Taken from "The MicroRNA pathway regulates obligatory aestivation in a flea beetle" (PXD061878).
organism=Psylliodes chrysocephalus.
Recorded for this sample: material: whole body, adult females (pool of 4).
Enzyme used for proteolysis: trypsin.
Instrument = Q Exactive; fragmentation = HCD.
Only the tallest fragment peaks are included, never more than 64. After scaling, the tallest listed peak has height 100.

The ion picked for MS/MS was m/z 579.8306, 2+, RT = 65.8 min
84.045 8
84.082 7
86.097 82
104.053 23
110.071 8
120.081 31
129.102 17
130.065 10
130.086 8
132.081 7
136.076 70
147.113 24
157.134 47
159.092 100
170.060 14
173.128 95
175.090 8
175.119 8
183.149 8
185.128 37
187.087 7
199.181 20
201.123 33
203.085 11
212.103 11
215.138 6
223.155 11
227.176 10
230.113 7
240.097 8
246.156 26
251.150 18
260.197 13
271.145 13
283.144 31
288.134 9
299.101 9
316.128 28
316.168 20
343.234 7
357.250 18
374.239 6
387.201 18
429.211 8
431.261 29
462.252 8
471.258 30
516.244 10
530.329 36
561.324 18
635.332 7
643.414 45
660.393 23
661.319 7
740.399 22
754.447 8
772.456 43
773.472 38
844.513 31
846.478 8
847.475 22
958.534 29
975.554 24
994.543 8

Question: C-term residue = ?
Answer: Lysine, i.e. K.

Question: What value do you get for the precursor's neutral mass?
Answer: Result 1157.647 Da; calc: (m/z − 1.00728) × 2.

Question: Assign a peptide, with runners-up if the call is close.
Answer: SLWEIVGNLK [99%]

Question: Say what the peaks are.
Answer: {"84.045": "immonium E-H2O", "84.082": "immonium K-NH3", "86.097": "immonium L/I", "129.102": "y1-H2O", "130.086": "y1-NH3", "147.113": "y1", "159.092": "immonium W", "173.128": "a2", "201.123": "b2", "260.197": "y2", "288.134": "int. WE-CO", "316.128": "int. WE", "374.239": "y3", "387.201": "b3", "429.211": "int. LWE", "431.261": "y4", "471.258": "y8-NH3++", "516.244": "b4", "530.329": "y5", "643.414": "y6", "754.447": "y7-H2O", "772.456": "y7", "958.534": "y8", "994.543": "b9-H2O"}
Likely co-fragmented peptide: ALMALVTEALK (2+, m/z 580.34): b2 185.128, b3 316.168, y5 561.324, y6 660.393, y7 773.472, y8 844.513, y9 975.554